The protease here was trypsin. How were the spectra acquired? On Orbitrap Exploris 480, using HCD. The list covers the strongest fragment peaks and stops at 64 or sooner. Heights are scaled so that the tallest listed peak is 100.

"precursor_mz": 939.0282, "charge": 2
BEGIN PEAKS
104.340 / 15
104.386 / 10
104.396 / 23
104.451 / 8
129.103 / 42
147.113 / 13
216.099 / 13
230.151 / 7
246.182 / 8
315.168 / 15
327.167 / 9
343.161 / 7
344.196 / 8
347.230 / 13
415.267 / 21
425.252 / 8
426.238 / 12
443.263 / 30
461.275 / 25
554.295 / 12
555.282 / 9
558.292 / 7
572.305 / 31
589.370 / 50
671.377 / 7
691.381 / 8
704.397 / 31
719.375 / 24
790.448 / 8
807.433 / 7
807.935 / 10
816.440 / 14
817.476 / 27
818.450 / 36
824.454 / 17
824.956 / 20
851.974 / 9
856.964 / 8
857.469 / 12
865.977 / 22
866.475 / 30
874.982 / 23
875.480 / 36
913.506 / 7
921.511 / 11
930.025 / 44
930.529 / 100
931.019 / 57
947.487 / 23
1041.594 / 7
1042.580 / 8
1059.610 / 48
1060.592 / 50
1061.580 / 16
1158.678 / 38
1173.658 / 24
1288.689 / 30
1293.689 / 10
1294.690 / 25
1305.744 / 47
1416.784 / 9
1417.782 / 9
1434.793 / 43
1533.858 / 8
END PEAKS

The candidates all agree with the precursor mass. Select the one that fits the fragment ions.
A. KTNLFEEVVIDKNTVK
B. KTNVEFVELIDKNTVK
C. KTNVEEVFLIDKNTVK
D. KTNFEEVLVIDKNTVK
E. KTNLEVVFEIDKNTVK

Pick B, KTNVEFVELIDKNTVK.

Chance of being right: 99%
Labelled peaks:
147.113	y1+
246.182	y2+
347.230	y3+
461.275	y4+
589.370	y5+
704.397	y6+
817.476	y7+
1059.610	y9+
1158.678	y10+
1305.744	y11+
1434.793	y12+
1533.858	y13+
824.454	y14++
874.982	y15++
230.151	b2+
344.196	b3+
443.263	b4+
572.305	b5+
719.375	b6+
818.450	b7+
947.487	b8+
1173.658	b10+
1288.689	b11+
1416.784	b12+
816.440	b14++
865.977	b15++
129.103	y1-H2O+
1041.594	y9-H2O+
1042.580	y9-NH3+
327.167	b3-NH3+
425.252	b4-H2O+
426.238	b4-NH3+
554.295	b5-H2O+
555.282	b5-NH3+
807.433	b14-H2O++
856.964	b15-H2O++
857.469	b15-NH3++
415.267	a4+
691.381	a6+
790.448	a7+
930.025	p-H2O++
216.099	internal-TN
315.168	internal-TNV
343.161	internal-NVE
807.935	b14-H2O++ iso1
824.956	y14++ iso1
866.475	b15++ iso1
875.480	y15++ iso1
1417.782	b12+ iso1